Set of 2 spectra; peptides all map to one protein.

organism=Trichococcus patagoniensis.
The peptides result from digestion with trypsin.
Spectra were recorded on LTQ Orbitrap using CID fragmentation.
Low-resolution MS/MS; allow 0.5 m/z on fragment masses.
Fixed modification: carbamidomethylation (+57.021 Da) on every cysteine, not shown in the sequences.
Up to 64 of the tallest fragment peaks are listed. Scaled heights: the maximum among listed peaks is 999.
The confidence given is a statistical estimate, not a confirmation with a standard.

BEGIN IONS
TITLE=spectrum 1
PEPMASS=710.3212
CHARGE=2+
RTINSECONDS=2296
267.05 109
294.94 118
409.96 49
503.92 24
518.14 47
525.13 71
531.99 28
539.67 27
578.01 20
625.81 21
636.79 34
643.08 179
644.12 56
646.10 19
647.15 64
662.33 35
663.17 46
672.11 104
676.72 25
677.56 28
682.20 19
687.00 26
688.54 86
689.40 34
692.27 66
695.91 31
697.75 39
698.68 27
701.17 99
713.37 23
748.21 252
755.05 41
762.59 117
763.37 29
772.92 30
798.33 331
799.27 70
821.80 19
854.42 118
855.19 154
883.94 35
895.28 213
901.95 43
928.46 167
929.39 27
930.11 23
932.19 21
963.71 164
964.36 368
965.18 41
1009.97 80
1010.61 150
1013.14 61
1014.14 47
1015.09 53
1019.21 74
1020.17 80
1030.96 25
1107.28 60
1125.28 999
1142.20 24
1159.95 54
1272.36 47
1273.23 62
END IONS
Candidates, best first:
* FFDDFTEEELK (0.99)
Identified fragments:
a2: 267.05
b2: 294.94
b3: 409.96
y4: 518.14
b4: 525.13
y10++: 636.79
y5: 647.15
b5: 672.11
precursor-H2O++: 701.17
y6: 748.21
b6-H2O: 755.05
y7: 895.28
y8: 1010.61
b8-H2O: 1013.14
b8-H2O M+1: 1014.14
y9-H2O: 1107.28
y9: 1125.28
b9-H2O: 1142.20
y10: 1272.36
b10: 1273.23

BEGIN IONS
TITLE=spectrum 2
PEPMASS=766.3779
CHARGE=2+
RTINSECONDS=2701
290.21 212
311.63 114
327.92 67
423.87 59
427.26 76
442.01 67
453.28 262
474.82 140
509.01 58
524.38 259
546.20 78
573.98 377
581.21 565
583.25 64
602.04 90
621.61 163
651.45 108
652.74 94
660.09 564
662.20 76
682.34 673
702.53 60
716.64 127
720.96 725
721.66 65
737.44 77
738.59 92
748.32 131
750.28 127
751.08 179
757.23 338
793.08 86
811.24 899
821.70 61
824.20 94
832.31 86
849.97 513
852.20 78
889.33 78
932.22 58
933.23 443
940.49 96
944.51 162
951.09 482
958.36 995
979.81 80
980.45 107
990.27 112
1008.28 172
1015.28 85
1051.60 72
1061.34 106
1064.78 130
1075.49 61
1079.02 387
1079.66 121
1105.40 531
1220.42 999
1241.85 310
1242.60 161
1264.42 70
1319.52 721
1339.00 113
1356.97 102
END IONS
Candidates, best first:
* VLVDFFETGAYDR (0.99)
Identified fragments:
y2: 290.21
b4: 427.26
y3: 453.28
y4: 524.38
a5: 546.20
b5: 573.98
y5: 581.21
y11-H2O++: 651.45
y11++: 660.09
y6: 682.34
y12++: 716.64
precursor-H2O++: 757.23
y7: 811.24
b7-H2O: 832.31
y8: 958.36
a9: 980.45
b9-H2O: 990.27
b9: 1008.28
a10: 1051.60
b10-H2O: 1061.34
b10: 1079.66
y9: 1105.40
y10: 1220.42
b11: 1242.60
y11: 1319.52

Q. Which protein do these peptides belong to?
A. Threonine synthase (C8U37_11926, A0A2T5IDU3).

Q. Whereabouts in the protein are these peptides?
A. FFDDFTEEELK (62-72), VLVDFFETGAYDR (296-308).

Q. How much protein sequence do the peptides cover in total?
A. That is 24 of 495 residues, so 5%.